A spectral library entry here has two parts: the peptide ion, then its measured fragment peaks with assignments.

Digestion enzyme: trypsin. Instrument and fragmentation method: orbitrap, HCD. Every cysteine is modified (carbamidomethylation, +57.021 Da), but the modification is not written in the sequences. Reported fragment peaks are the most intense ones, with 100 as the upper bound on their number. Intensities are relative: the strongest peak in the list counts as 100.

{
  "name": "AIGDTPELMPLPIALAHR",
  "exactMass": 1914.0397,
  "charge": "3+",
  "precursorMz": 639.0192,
  "productMz": [120.081, 127.362, 136.076, 157.134, 159.092, 175.119, 183.149, 185.129, 187.086, 193.097, 199.107, 211.144, 217.083, 221.093, 226.460, 227.103, 243.135, 244.166, 274.104, 280.167, 288.134, 312.180, 340.188, 345.143, 356.872, 357.182, 360.574, 383.217, 389.242, 423.223, 440.215, 441.227, 443.235, 458.221, 471.229, 486.613, 494.308, 495.330, 496.298, 544.191, 554.258, 560.333, 567.338, 572.275, 613.282, 616.804, 623.348, 666.316, 680.421, 684.326, 706.371, 726.322, 729.417, 760.453, 777.472, 786.793, 797.402, 865.476, 890.560, 910.436, 928.447, 980.489, 987.610, 1118.651, 1231.724, 1267.339, 1326.442],
  "intensity": [21.4, 3.6, 15.0, 74.2, 39.0, 8.9, 20.6, 31.4, 5.3, 8.9, 7.9, 9.7, 4.5, 6.0, 17.6, 21.2, 4.5, 5.2, 9.9, 7.5, 4.9, 4.6, 33.5, 4.9, 3.0, 4.3, 3.2, 11.7, 30.7, 8.0, 4.2, 4.3, 6.5, 6.5, 10.9, 4.7, 13.0, 3.5, 10.0, 3.7, 5.7, 3.4, 30.0, 4.5, 4.5, 4.3, 7.4, 3.8, 10.1, 6.2, 4.6, 4.4, 12.6, 5.6, 81.6, 4.2, 14.0, 4.3, 10.4, 9.6, 15.9, 4.8, 100.0, 21.4, 6.8, 4.1, 4.3],
  "label": ["", "", "", "a2", "", "y1", "int. PL-CO", "b2", "", "", "int. TP", "int. PL", "int. DT", "", "", "int. PE", "int. EL", "", "int. GDT", "", "", "y2", "int. PEL", "", "", "b4", "", "y3", "y7²⁺", "", "b5-H2O", "", "", "b5", "int. PELM", "", "y9²⁺", "", "y4", "", "", "", "y5", "", "", "", "", "b7-H2O", "y6", "b7", "", "", "y13²⁺", "y7-NH3", "y7", "", "b8", "", "y8", "b9-H2O", "b9", "", "y9", "y10", "y11", "", ""]
}
Match probability: 99%

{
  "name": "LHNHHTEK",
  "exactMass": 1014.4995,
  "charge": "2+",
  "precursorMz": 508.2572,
  "productMz": [110.071, 129.102, 130.086, 138.066, 147.113, 166.061, 178.133, 223.155, 234.123, 239.113, 251.149, 252.109, 258.144, 275.125, 276.155, 314.139, 365.192, 370.683, 371.159, 377.200, 378.661, 389.168, 395.410, 434.197, 442.709, 443.206, 443.701, 451.714, 474.256, 496.247, 499.251, 514.257, 611.313, 633.305, 639.314, 651.316, 765.361, 766.351],
  "intensity": [83.0, 39.6, 18.5, 4.2, 32.1, 51.3, 17.3, 32.5, 32.1, 7.1, 100.0, 17.2, 21.6, 14.8, 15.5, 4.7, 6.6, 8.6, 8.2, 23.1, 7.4, 8.9, 4.7, 8.3, 8.4, 17.8, 5.9, 65.0, 5.1, 21.9, 7.5, 28.0, 4.9, 5.9, 5.6, 8.2, 32.3, 6.2],
  "label": ["immonium H", "y1-H2O", "y1-NH3", "", "y1", "", "", "a2", "", "int. HT", "b2", "int. HN", "y2-H2O", "int. HH", "y2", "", "b3", "b6²⁺", "", "y3", "", "int. HNH", "", "", "y7-H2O²⁺", "y7-NH3²⁺", "", "y7²⁺", "", "y4-H2O", "p-H2O²⁺", "y4", "a5", "y5-H2O", "b5", "y5", "y6", ""]
}
Match probability: 99%